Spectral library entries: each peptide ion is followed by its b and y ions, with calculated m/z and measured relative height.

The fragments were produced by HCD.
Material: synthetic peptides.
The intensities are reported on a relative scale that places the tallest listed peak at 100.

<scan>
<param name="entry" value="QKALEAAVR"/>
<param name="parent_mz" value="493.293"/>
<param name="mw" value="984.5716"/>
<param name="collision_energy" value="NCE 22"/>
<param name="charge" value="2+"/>
<MZ>175.1190 257.1608 274.1874 328.1979 345.2245 416.2616 429.2638 545.3042 570.3246 658.3882 729.4254</MZ>
<rel_int>13 7 5 15 10 30 12 40 7 32 100</rel_int>
<ann>"y1" "b2" "y2" "b3" "y3" "y4" "y8²⁺" "y5" "b5" "y6" "y7"</ann>
</scan>

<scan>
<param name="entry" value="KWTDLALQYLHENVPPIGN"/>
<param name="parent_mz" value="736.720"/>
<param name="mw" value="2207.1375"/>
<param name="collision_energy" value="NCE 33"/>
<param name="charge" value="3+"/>
<MZ>133.0608 190.0822 303.1663 315.1815 400.2191 416.2292 478.7636 497.2718 531.2562 560.2953 644.3402 685.3668 715.3774 749.8881 782.9095 806.9095 828.4614 839.4258 856.4437 904.9702 953.4965 956.5200 1010.0386 1119.5834 1232.6674 1369.7263</MZ>
<rel_int>42 50 4 7 21 2 2 100 7 2 7 11 12 16 1 87 8 3 72 9 3 7 2 5 8 2</rel_int>
<ann>"y1" "y2" "y3" "b2" "y4" "b3" "b8²⁺" "y5" "b4" "b9²⁺" "b5" "b11²⁺" "b6" "b12²⁺" "y14²⁺" "b13²⁺" "b7" "y8" "b14²⁺" "b15²⁺" "b16²⁺" "b8" "b17²⁺" "b9" "b10" "b11"</ann>
</scan>

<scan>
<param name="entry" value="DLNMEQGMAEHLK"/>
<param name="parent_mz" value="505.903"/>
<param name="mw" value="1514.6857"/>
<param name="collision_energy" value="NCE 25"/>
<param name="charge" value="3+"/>
<MZ>147.1128 229.1183 260.1969 343.1612 393.2024 397.2558 457.2317 521.7529 526.2984 587.2732 597.3355 644.2947 785.3975 788.3243 913.4560 1042.4987</MZ>
<rel_int>17 29 8 8 4 6 7 11 3 27 11 100 13 3 5 7</rel_int>
<ann>"y1" "b2" "y2" "b3" "y7²⁺" "y3" "y8²⁺" "y9²⁺" "y4" "y10²⁺" "y5" "y11²⁺" "y7" "b7" "y8" "y9"</ann>
</scan>

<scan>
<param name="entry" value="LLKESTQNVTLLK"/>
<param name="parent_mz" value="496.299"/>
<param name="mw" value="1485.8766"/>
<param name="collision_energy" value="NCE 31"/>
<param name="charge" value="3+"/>
<MZ>147.1128 187.1441 227.1754 260.1969 373.2809 457.7507 474.3286 484.3130 573.3970 614.3508 630.8615 687.4399 800.4512 914.4942 1132.6208</MZ>
<rel_int>66 11 32 37 19 9 100 8 30 10 80 82 10 11 18</rel_int>
<ann>"y1" "y3²⁺" "b2" "y2" "y3" "b8²⁺" "y4" "b4" "y5" "b11²⁺" "y11²⁺" "y6" "b7" "b8" "y10"</ann>
</scan>

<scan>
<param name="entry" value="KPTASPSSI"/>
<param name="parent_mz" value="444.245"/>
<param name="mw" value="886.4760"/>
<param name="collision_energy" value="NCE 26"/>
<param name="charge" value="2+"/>
<MZ>132.1019 219.1339 378.6980 398.2398 403.2187 485.2718 490.2508 669.3566 756.3887</MZ>
<rel_int>59 48 9 7 30 50 5 59 100</rel_int>
<ann>"y1" "y2" "b8²⁺" "b4" "y4" "b5" "y5" "b7" "b8"</ann>
</scan>

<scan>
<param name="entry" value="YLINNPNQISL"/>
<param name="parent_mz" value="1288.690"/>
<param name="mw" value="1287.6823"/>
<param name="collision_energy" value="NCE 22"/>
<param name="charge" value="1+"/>
<MZ>460.2766 618.3246 671.3723 715.3774 785.4152 829.4203 899.4581 957.4789 1012.5422 1070.5629 1157.5950</MZ>
<rel_int>1 8 70 3 18 8 17 31 11 100 22</rel_int>
<ann>"y4" "b5" "y6" "b6" "y7" "b7" "y8" "b8" "y9" "b9" "b10"</ann>
</scan>

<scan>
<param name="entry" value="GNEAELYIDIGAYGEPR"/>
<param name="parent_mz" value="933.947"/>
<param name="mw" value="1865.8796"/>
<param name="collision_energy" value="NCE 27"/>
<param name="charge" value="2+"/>
<MZ>172.0717 272.1717 301.1143 372.1514 401.2143 458.2358 501.1940 614.2780 621.2991 692.3362 749.3577 777.3414 862.4418 890.4254 905.4363 977.4687 1090.5527 1246.5950 1253.6161 1366.7002 1566.7799</MZ>
<rel_int>9 39 15 14 5 20 12 19 19 19 66 12 41 8 6 72 81 5 100 48 8</rel_int>
<ann>"b2" "y2" "b3" "b4" "y3" "y4" "b5" "b6" "y5" "y6" "y7" "b7" "y8" "b8" "y16²⁺" "y9" "y10" "b12" "y11" "y12" "y14"</ann>
</scan>

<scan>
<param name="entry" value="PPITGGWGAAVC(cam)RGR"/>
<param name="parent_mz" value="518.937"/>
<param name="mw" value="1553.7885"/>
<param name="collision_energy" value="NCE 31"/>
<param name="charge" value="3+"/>
<MZ>175.1190 195.1128 308.1969 423.7218 516.7614 545.2722 573.7829 624.3068 680.8488 729.3751 846.4363</MZ>
<rel_int>3 2 1 2 2 5 23 100 43 97 1</rel_int>
<ann>"y1" "b2" "b3" "y8²⁺" "y9²⁺" "y10²⁺" "y11²⁺" "y12²⁺" "y13²⁺" "y14²⁺" "y8"</ann>
</scan>

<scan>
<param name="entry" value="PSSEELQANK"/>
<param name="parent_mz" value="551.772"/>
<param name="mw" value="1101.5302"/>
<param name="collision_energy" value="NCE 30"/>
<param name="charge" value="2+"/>
<MZ>147.1128 185.0921 261.1557 272.1241 332.1928 401.1667 460.2514 530.2093 573.3355 643.2933 702.3781 771.3519 831.4207 842.3890 918.4527 1005.4847</MZ>
<rel_int>16 54 15 6 24 15 17 19 22 15 25 13 17 10 84 100</rel_int>
<ann>"y1" "b2" "y2" "b3" "y3" "b4" "y4" "b5" "y5" "b6" "y6" "b7" "y7" "b8" "y8" "y9"</ann>
</scan>

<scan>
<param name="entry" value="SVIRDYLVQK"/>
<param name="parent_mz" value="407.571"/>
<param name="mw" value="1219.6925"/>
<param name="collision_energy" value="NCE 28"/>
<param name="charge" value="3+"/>
<MZ>147.1128 187.1077 187.6235 244.1656 275.1714 374.2398 461.2613 487.3239 517.8033 567.3375 571.3198 650.3872 734.3832 765.4141 847.4672</MZ>
<rel_int>17 14 1 1 11 12 8 5 100 11 5 2 10 4 4</rel_int>
<ann>"y1" "b2" "y3²⁺" "y4²⁺" "y2" "y3" "y7²⁺" "y4" "y8²⁺" "y9²⁺" "b5" "y5" "b6" "y6" "b7"</ann>
</scan>

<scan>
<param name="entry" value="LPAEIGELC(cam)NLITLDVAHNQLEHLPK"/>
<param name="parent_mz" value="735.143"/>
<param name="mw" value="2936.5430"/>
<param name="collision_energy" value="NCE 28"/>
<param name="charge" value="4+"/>
<MZ>147.1128 211.1441 244.1656 282.1812 357.2496 411.2238 494.3085 524.3079 538.9581 558.3015 576.6528 581.3293 593.8200 643.3542 652.3618 700.8677 705.7054 710.3719 743.4000 757.4097 805.4214 807.9335 823.4560 864.4756 921.0176 978.0391 978.5367 980.5140 983.4866 1058.0544 1097.5295 1115.5956 1210.6136</MZ>
<rel_int>1 1 9 1 1 5 1 6 4 1 3 1 2 4 1 12 3 15 2 18 1 100 15 65 8 9 12 4 7 2 19 2 8</rel_int>
<ann>"y1" "b2" "y2" "b3" "y3" "b4" "y4" "b5" "y14³⁺" "y9²⁺" "y15³⁺" "b6" "y10²⁺" "y11²⁺" "y17³⁺" "y12²⁺" "y18³⁺" "b7" "y19³⁺" "y13²⁺" "y21³⁺" "y14²⁺" "b8" "y15²⁺" "y16²⁺" "y17²⁺" "y8" "b18²⁺" "b9" "y18²⁺" "b10" "y9" "b11"</ann>
</scan>

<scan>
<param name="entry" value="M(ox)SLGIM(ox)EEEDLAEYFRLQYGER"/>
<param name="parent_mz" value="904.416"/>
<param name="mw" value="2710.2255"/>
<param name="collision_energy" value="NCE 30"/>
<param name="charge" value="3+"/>
<MZ>175.1190 235.0747 348.1588 405.1802 518.2643 716.3544 772.8964 830.4099 894.9312 959.4525 1023.9738 1097.4915 1154.0336 1182.5443 1239.0863</MZ>
<rel_int>24 68 54 21 13 10 37 28 44 41 85 78 22 100 32</rel_int>
<ann>"y1" "b2" "b3" "b4" "b5" "y11²⁺" "y12²⁺" "y13²⁺" "y14²⁺" "y15²⁺" "y16²⁺" "y17²⁺" "y18²⁺" "y19²⁺" "y20²⁺"</ann>
</scan>

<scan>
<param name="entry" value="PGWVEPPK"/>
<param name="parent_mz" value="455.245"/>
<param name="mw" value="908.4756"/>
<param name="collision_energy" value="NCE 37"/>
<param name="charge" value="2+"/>
<MZ>147.1128 155.0815 244.1656 341.1608 341.2183 440.2292 470.2609 569.2719 755.4086 812.4301</MZ>
<rel_int>23 18 36 17 100 7 4 9 4 12</rel_int>
<ann>"y1" "b2" "y2" "b3" "y3" "b4" "y4" "b5" "y6" "y7"</ann>
</scan>